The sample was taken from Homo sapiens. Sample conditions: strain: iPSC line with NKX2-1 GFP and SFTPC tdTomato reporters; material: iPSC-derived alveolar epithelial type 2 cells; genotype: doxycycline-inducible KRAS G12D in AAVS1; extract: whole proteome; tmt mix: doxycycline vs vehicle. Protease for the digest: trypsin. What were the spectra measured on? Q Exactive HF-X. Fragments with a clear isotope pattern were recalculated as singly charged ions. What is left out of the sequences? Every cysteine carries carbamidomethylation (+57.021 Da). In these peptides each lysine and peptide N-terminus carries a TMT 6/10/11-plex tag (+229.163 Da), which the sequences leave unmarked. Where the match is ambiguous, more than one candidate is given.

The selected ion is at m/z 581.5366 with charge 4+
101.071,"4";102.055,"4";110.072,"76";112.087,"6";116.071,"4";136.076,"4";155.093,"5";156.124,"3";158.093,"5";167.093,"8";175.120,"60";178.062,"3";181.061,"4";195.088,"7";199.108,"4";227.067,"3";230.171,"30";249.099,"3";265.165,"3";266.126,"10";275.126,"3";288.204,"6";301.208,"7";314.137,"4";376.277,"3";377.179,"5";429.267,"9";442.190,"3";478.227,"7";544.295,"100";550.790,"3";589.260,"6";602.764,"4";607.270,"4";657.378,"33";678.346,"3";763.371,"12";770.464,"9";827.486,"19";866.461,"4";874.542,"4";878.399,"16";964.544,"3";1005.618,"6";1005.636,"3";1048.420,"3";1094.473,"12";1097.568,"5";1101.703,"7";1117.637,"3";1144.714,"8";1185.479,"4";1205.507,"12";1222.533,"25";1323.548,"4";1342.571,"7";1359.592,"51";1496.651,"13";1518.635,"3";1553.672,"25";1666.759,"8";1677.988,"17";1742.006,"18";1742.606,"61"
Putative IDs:
- AQDIIGHHQSEDRETSDR [99%]
Calculated monoisotopic mass: 2322.1152 Da | Protein match: Zinc finger CCCH domain-containing protein 13 (ZC3H13, Q5T200)
Interpreted peaks: 175.12 [y1], 377.18 [y3], 478.23 [y4], 607.27 [y5], 763.37 [y6], 878.40 [y7], 1094.47 [y9], 1222.53 [y10], 1359.59 [y11], 1496.65 [y12], 1553.67 [y13], 1666.76 [y14], 301.21 [b1], 429.27 [b2], 544.30 [b3], 657.38 [b4], 770.46 [b5], 827.49 [b6], 964.54 [b7], 158.09 [y1-NH3], 589.26 [y5-H2O], 1205.51 [y10-NH3], 602.76 [y10-H2O++], 1342.57 [y11-NH3], 167.09 [internal GH-CO], 195.09 [internal GH], 266.13 [internal HQ], 275.13 [internal HH], 101.07 [imm Q], 102.06 [imm E], 110.07 [imm H], 112.09 [imm R-NH3], 230.17 [whole tag]